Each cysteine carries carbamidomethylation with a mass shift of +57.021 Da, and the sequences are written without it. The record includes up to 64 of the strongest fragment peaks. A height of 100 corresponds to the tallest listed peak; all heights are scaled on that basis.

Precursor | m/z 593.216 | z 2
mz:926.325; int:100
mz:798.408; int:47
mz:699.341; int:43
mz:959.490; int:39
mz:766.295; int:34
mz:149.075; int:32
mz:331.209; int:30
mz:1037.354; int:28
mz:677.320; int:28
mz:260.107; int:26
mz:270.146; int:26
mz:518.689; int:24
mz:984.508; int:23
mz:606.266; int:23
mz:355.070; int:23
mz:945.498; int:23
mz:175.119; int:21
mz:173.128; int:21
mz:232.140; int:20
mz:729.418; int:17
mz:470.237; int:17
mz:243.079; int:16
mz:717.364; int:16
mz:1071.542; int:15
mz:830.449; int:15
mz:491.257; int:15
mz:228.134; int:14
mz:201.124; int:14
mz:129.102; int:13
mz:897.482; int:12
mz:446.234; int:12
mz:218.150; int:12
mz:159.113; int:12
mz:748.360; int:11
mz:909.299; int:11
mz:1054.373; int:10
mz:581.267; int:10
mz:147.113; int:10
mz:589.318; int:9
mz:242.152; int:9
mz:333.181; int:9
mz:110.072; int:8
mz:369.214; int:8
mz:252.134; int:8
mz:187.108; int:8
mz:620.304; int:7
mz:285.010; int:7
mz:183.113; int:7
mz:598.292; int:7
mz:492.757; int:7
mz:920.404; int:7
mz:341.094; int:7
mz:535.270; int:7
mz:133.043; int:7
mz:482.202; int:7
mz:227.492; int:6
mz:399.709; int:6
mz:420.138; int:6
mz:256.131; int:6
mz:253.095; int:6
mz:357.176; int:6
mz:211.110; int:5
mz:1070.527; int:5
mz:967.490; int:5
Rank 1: MQCCCDVGR, 99%
Mods: only the fixed ones
Calculated mass: 1184.4195 Da
Backbone bonds with an ion: 7 of 8
From protein: Fibrillin-1 (FBN1, P98133)
Residues: 356-364
Precursor neutral mass: 1184.417 Da
Assignments:
m/z 133.04: immonium C(cam)
m/z 175.12: y1
m/z 232.14: y2
m/z 243.08: b2-17
m/z 260.11: b2
m/z 331.21: y3
m/z 420.14: b3
m/z 446.23: y4
m/z 518.69: y8-18^2
m/z 606.27: y5
m/z 766.30: y6
m/z 909.30: y7-17
m/z 926.33: y7
m/z 1037.35: y8-17
Another precursor seems to contribute: LSSVVTQHDAK, charge 2, m/z 592.82; its peaks: y1 147.11, b2 201.12, y2 218.15, y4 470.24, y5 598.29, y6 699.34, y7 798.41, y8 897.48, y9 984.51, y10 1071.54

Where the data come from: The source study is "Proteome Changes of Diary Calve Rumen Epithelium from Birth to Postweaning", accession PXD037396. Taxon: Bos taurus. The peptides result from digestion with trypsin. For these measurements the instrument was Q Exactive HF and fragmentation was done by HCD.